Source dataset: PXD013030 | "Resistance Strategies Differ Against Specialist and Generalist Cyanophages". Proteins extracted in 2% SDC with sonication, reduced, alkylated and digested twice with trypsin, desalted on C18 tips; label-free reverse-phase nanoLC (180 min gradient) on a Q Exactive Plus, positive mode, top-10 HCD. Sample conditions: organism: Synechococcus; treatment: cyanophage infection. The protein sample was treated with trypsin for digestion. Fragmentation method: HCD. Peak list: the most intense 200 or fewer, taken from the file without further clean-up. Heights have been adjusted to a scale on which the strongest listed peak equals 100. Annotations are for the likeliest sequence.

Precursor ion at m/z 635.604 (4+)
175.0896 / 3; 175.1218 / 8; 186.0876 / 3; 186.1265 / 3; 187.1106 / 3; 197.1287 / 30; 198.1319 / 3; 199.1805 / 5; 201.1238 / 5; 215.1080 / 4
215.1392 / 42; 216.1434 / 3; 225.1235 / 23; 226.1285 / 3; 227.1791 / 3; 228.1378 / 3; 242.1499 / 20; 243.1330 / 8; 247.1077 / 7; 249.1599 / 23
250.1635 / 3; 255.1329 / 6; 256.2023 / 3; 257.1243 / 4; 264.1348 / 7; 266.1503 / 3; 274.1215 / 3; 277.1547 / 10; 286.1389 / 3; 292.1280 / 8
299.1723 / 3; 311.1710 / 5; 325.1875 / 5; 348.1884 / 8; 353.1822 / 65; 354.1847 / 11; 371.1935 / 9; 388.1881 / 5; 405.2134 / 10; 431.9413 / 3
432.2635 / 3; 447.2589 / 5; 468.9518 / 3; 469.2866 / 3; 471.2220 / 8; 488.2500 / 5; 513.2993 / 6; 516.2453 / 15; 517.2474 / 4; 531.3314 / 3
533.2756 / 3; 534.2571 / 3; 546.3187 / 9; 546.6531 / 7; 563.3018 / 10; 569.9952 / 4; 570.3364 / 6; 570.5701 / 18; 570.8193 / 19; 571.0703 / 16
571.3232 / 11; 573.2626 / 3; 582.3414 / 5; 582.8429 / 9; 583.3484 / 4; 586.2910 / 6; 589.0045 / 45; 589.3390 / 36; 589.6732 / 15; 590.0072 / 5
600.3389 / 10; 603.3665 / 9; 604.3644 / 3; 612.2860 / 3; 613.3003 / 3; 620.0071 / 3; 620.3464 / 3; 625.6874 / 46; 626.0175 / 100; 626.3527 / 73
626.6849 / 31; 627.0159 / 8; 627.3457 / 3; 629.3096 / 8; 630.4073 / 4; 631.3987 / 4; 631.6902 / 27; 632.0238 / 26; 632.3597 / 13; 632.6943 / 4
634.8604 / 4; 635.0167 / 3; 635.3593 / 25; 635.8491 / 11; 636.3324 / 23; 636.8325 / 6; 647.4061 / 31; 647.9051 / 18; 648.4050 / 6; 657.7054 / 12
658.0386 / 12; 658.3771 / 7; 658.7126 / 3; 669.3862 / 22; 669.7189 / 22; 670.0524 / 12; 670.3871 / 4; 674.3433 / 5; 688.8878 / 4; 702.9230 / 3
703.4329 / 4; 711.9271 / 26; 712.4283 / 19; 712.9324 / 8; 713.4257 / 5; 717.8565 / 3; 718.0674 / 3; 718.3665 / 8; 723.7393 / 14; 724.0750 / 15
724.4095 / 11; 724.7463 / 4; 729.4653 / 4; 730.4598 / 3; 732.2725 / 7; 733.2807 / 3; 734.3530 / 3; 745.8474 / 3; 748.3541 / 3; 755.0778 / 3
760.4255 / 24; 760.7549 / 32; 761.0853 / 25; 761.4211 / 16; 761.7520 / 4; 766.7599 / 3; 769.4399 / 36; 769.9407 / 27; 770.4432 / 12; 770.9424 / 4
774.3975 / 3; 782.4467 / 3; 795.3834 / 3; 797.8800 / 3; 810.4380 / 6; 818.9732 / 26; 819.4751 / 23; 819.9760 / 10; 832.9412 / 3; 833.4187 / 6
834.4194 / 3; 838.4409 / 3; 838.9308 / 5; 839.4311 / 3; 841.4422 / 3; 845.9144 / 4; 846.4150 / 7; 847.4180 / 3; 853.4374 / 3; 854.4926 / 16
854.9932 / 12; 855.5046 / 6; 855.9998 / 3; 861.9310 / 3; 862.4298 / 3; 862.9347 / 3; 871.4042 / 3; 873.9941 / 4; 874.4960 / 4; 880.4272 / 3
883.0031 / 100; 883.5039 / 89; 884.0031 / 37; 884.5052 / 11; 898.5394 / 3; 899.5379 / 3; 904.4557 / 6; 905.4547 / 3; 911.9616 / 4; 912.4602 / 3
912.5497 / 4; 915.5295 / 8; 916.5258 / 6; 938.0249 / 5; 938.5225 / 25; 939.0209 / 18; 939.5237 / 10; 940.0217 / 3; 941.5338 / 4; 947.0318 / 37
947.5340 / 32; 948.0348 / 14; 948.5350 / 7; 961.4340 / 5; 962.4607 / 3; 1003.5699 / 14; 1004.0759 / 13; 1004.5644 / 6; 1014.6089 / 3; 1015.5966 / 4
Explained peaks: 348.1884 is y4, 447.2589 is y5, 912.5497 is y10, 647.4061 is y13 2+, 431.9413 is y13 3+, 711.9271 is y14 2+, 769.4399 is y15 2+, 513.2993 is y15 3+, 818.9732 is y16 2+, 546.3187 is y16 3+, 854.4926 is y17 2+, 569.9952 is y17 3+, 883.0031 is y18 2+, 589.0045 is y18 3+, 947.0318 is y19 2+, 631.6902 is y19 3+, 1003.5699 is y20 2+, 669.3862 is y20 3+, 723.7393 is y21 3+, 243.1330 is b2, 371.1935 is b3, 534.2571 is b4, 702.9230 is y14-H2O 2+, 873.9941 is y18-H2O 2+, 938.0249 is y19-H2O 2+, 938.5225 is y19-NH3 2+, 225.1235 is b2-H2O, 353.1822 is b3-H2O, 516.2453 is b4-H2O, 215.1392 is a2, 186.0876 is int. QG, 242.1499 is int. LQ, 249.1599 is int. YL-CO, 257.1243 is int. QGA, 264.1348 is int. QY-CO, 277.1547 is int. YL, 286.1389 is int. AVD, 292.1280 is int. QY, 299.1723 is int. LQG, 405.2134 is int. LQY, 533.2756 is int. QYLQ, 216.1434 is a2 isotope, 226.1285 is b2-H2O isotope, 250.1635 is int. YL-CO isotope, 354.1847 is b3-H2O isotope, 517.2474 is b4-H2O isotope, 546.6531 is y16 3+ isotope, 589.3390 is y18 3+ isotope, 589.6732 is y18 3+ 2nd isotope, 590.0072 is y18 3+ 3rd isotope, 632.0238 is y19 3+ isotope, 632.3597 is y19 3+ 2nd isotope, 632.6943 is y19 3+ 3rd isotope, 647.9051 is y13 2+ isotope, 648.4050 is y13 2+ 2nd isotope, 669.7189 is y20 3+ isotope, 670.0524 is y20 3+ 2nd isotope, 670.3871 is y20 3+ 3rd isotope, 712.4283 is y14 2+ isotope, 712.9324 is y14 2+ 2nd isotope, 724.0750 is y21 3+ isotope, 724.4095 is y21 3+ 2nd isotope, 724.7463 is y21 3+ 3rd isotope, 769.9407 is y15 2+ isotope, 770.4432 is y15 2+ 2nd isotope, 770.9424 is y15 2+ 3rd isotope, 819.4751 is y16 2+ isotope, 819.9760 is y16 2+ 2nd isotope, 854.9932 is y17 2+ isotope, 874.4960 is y18-H2O 2+ isotope, 883.5039 is y18 2+ isotope, 884.0031 is y18 2+ 2nd isotope, 884.5052 is y18 2+ 3rd isotope, 939.0209 is y19-NH3 2+ isotope, 939.5237 is y19-NH3 2+ 2nd isotope, 940.0217 is y19-NH3 2+ 3rd isotope, 947.5340 is y19 2+ isotope, 948.0348 is y19 2+ 2nd isotope, 948.5350 is y19 2+ 3rd isotope, 1004.0759 is y20 2+ isotope
Ranked matches: {"ELQYLQGAVDEPKRPLAAIVGGSK": "99%"}
PTMs: none
Explained intensity: 58%
Cleavages seen: 13 of 23
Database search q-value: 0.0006
Neutral mass: 2538.387 Da
Residues the ladder does not order: E1-L2, P12-R14, P15-I19, G21-K24